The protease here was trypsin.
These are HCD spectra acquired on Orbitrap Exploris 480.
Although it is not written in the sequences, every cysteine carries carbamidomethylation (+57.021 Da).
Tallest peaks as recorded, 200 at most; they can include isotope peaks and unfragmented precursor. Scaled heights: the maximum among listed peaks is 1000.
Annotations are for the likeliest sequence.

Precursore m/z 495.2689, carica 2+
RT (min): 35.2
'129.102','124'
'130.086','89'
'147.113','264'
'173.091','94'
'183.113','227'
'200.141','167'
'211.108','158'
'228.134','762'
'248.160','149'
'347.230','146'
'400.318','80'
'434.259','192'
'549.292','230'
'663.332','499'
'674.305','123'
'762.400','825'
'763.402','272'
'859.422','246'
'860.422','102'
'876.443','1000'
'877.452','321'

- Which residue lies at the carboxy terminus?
  The residue is lysine (K).

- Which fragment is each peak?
  147.11	y(1)
248.16	y(2)
347.23	y(3)
434.26	y(4)
549.29	y(5)
663.33	y(6)
762.40	y(7)
876.44	y(8)
228.13	b(2)
129.10	y(1)-H2O
130.09	y(1)-NH3
859.42	y(8)-NH3
211.11	b(2)-NH3
200.14	a(2)
763.40	y(7) isotope
860.42	y(8)-NH3 isotope
877.45	y(8) isotope

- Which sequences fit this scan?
  INVNDSVTK 99%

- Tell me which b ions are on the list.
  b2.

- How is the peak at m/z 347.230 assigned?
  The identity of the m/z 347.230 peak is y(3): the last 3 residues (VTK), charge 1+.

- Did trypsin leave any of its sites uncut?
  Zero missed sites.